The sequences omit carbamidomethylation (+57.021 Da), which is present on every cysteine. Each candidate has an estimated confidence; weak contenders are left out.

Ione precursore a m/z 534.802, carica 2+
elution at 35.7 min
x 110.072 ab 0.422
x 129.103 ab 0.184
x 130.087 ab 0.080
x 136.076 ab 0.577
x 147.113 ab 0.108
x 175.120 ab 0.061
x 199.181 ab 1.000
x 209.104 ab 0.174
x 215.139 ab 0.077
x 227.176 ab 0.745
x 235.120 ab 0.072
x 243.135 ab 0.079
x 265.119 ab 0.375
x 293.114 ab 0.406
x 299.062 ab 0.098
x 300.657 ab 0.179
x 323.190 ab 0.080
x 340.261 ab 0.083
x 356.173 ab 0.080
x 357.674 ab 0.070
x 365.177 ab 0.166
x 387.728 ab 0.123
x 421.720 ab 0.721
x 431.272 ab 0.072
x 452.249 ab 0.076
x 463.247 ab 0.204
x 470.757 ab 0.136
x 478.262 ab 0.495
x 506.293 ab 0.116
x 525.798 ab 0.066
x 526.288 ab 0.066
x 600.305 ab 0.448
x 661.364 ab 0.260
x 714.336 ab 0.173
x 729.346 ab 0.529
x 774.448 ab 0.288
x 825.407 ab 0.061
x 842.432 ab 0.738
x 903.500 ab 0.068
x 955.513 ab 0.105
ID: ILLEHCRK (fair); or LLLEHCRK (speculative)
Measured neutral mass: 1067.589 Da
Peaks accounted for for the first candidate:
mz,ion
147.113,y1
463.247,y3
600.305,y4
300.657,y4 2+
729.346,y5
365.177,y5 2+
842.432,y6
421.720,y6 2+
955.513,y7
478.262,y7 2+
227.176,b2
340.261,b3
129.103,y1-H2O
130.087,y1-NH3
356.173,y5-H2O 2+
825.407,y6-NH3
199.181,a2
525.798,precursor-H2O 2+
526.288,precursor-NH3 2+
215.139,internal LE-CO
243.135,internal LE
110.072,imm. H

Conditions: Organism of origin: Homo sapiens. Conditions of this sample: material: cells; extract: HLA class I bound peptides (immunoprecipitation); fraction: SCX fraction 3. The spectra were recorded with HCD fragmentation.